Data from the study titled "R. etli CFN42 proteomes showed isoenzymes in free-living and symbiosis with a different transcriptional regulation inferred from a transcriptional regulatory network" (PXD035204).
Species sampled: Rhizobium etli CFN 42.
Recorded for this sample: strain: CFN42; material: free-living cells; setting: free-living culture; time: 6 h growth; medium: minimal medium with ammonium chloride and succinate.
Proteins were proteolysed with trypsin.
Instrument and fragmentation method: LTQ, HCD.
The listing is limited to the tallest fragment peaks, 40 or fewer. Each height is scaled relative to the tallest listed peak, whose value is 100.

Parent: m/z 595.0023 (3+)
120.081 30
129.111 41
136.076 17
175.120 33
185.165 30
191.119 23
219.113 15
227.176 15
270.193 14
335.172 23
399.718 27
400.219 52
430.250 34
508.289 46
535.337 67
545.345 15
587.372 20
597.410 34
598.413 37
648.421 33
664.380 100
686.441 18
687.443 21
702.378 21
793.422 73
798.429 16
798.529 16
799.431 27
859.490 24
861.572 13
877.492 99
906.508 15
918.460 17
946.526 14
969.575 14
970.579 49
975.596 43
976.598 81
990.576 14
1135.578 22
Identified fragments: 664.380 -> y6, 877.492 -> b9, 793.422 -> y7, 535.337 -> b5, 508.289 -> y4, 175.120 -> y1, 648.421 -> b6, 1135.578 -> y11, 136.076 -> imm. Y, 906.508 -> y8, 990.576 -> b10, 270.193 -> b2
Best hit: RLPPAIGGDLEGVYVAR
Match probability: 0.99
Mods: none
Molecular formula: C80H131N23O23
Theoretical neutral mass: 1781.9788 Da
Matched intensity: 41%
Bonds covered: 8 of 16
Source protein: Probable ferredoxin reductase protein (RHE_CH01347, Q2KAI5)
Protein positions: 114-130
Protein's organism: Rhizobium etli
Neutral mass: 1781.985 Da
Order not shown by the fragments: R1-L2, P3-A5, G7-D9, G12-V13, Y14-A16